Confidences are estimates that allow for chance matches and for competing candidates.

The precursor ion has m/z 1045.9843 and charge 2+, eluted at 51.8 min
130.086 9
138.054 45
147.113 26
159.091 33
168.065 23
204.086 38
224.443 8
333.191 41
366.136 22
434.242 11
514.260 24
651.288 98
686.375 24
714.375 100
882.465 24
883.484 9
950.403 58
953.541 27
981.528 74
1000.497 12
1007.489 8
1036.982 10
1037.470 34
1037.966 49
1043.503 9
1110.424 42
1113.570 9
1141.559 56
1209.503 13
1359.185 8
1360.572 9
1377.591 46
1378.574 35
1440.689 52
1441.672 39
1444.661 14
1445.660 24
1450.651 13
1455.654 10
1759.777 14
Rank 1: REVESLPAVC(cam)PSDGC(cam)TWK [firm]
Formula: C88H139N25O30S2; Error: -1.0 ppm; Bonds covered: 9 of 17; Protein match: TNF receptor-associated factor 2 (TRAF2, Q12933); Position in protein: 98-115; Residues whose order the peaks leave open: R1-E4, S5-L6, P7-A8, P11-D13, G14-C15
Peak assignments:
- 130.086: y1-NH3
- 147.113: y1
- 159.091: immonium W
- 333.191: y2
- 434.242: y3
- 514.260: b4
- 651.288: y5
- 714.375: b6
- 882.465: b8
- 950.403: y8
- 953.541: a9
- 981.528: b9
- 1036.982: precursor-H2O 2+
- 1037.470: precursor-NH3 2+
- 1037.966: precursor-NH3 2+ isotope
- 1110.424: y9
- 1113.570: a10
- 1141.559: b10
- 1209.503: y10
- 1360.572: y12-NH3
- 1377.591: y12
- 1440.689: b13

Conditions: Species: Homo sapiens. Sample details: extract: whole proteome; method: triplex SILAC (light/medium/heavy), basic reversed-phase fractionation, Q Exactive; silac mix: light lenalidomide 1 uM, medium lenalidomide 10 uM, heavy DMSO; fraction: 22. The protease used was trypsin. Which fragmentation method? HCD.